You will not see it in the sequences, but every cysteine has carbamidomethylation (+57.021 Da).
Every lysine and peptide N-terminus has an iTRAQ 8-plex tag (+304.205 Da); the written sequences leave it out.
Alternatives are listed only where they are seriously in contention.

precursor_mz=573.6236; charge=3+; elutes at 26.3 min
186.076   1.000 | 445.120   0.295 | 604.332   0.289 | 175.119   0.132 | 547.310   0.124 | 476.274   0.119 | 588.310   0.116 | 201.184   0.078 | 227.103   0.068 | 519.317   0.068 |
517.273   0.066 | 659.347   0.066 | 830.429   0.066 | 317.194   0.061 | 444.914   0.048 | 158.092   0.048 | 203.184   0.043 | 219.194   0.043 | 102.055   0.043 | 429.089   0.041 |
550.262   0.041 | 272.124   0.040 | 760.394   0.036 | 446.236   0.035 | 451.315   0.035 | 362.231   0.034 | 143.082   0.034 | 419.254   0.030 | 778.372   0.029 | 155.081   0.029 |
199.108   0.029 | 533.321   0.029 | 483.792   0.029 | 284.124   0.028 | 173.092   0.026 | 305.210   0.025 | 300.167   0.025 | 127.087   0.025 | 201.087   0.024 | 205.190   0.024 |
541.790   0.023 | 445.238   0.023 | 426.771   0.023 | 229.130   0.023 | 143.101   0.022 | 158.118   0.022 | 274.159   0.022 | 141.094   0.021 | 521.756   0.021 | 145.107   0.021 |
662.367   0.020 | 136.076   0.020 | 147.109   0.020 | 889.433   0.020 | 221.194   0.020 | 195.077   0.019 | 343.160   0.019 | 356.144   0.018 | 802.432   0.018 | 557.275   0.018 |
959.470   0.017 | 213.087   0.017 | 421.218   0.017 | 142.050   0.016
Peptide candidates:
1) GGGAGPEETAAAEAAR (confidence 99%)
Mods: only the fixed ones; Backbone bonds with an ion: 13 of 15; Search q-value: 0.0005; From protein: Transcription activation suppressor (Tasor, A0A8I6AIB8); Order not fixed by the main ion series: P6-E7
Peaks accounted for:
186.076   1.000 none | 445.120   0.295 none | 604.332   0.289 b5 | 175.119   0.132 y1 | 547.310   0.124 b4 | 476.274   0.119 b3 | 588.310   0.116 y6 | 201.184   0.078 none | 227.103   0.068 none | 519.317   0.068 a4 |
517.273   0.066 y5 | 659.347   0.066 y7 | 830.429   0.066 b7 | 317.194   0.061 y3 | 444.914   0.048 none | 158.092   0.048 y1-NH3 | 203.184   0.043 none | 219.194   0.043 none | 102.055   0.043 imm. E | 429.089   0.041 none |
550.262   0.041 none | 272.124   0.040 AAE internal | 760.394   0.036 y8 | 446.236   0.035 y4 | 451.315   0.035 none | 362.231   0.034 b1 | 143.082   0.034 none | 419.254   0.030 b2 | 778.372   0.029 none | 155.081   0.029 none |
199.108   0.029 none | 533.321   0.029 none | 483.792   0.029 none | 284.124   0.028 GPE internal | 173.092   0.026 none | 305.210   0.025 cleaved tag | 300.167   0.025 y3-NH3 | 127.087   0.025 none | 201.087   0.024 none | 205.190   0.024 none |
541.790   0.023 none | 445.238   0.023 none | 426.771   0.023 none | 229.130   0.023 y2-NH3 | 143.101   0.022 none | 158.118   0.022 none | 274.159   0.022 none | 141.094   0.021 none | 521.756   0.021 none | 145.107   0.021 none |
662.367   0.020 none | 136.076   0.020 none | 147.109   0.020 none | 889.433   0.020 y9 | 221.194   0.020 none | 195.077   0.019 none | 343.160   0.019 AAAE internal | 356.144   0.018 PEE internal | 802.432   0.018 a7 | 557.275   0.018 none |
959.470   0.017 b8 | 213.087   0.017 none | 421.218   0.017 none | 142.050   0.016 none

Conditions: Biological source: Rattus rattus. Sample conditions: material: INS-1E insulinoma cells; strain: INS-1E. The protease used was trypsin. Instrument: LTQ Orbitrap Velos (fragmentation by HCD).